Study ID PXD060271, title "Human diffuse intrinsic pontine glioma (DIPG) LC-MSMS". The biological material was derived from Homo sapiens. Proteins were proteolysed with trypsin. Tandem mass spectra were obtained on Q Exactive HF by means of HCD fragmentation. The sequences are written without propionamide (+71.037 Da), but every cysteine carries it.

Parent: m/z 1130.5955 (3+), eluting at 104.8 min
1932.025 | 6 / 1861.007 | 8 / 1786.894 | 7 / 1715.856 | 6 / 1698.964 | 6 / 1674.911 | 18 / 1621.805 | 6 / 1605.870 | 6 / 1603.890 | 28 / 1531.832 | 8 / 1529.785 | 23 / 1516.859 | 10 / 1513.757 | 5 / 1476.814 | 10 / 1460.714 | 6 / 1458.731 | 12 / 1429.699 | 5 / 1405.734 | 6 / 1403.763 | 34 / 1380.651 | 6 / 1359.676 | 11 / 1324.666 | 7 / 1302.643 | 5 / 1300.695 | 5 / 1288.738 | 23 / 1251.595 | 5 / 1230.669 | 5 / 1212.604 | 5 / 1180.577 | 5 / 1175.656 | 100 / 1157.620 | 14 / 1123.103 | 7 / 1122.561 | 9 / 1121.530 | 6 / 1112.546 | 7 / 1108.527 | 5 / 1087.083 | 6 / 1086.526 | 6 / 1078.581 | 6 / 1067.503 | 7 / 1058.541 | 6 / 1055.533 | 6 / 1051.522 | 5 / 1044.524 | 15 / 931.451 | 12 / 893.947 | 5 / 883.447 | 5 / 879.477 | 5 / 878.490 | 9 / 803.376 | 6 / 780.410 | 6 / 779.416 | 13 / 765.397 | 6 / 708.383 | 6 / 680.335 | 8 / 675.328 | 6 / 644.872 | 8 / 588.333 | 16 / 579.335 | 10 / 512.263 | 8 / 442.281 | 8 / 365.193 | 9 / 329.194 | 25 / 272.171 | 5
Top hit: VQHFYQQLLSDVAWASLDLPSLVAEHLPGR
Probability: 99%
Lower-ranked matches: n/a
PTMs: none
Calculated mass: 3388.7568 Da
Mass error: +2.3 ppm
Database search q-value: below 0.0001
Observed mass: 3388.765 Da
Order taken from the database: V1-H3, S10-D11, S21-L22, P28-R30
Fragment ions: 329.194 [y3], 442.281 [y4], 579.335 [y5], 708.383 [y6], 779.416 [y7], 878.490 [y8], 1078.581 [y10], 1175.656 [y11], 588.333 [y11++], 1288.738 [y12], 644.872 [y12++], 1403.763 [y13], 1516.859 [y14], 1603.890 [y15], 1674.911 [y16], 1861.007 [y17], 1932.025 [y18], 365.193 [b3], 512.263 [b4], 675.328 [b5], 803.376 [b6], 931.451 [b7], 1044.524 [b8], 1157.620 [b9], 1359.676 [b11], 680.335 [b11++], 1458.731 [b12], 1529.785 [b13], 765.397 [b13++], 1715.856 [b14], 1786.894 [b15], 893.947 [b15++], 1051.522 [b18++]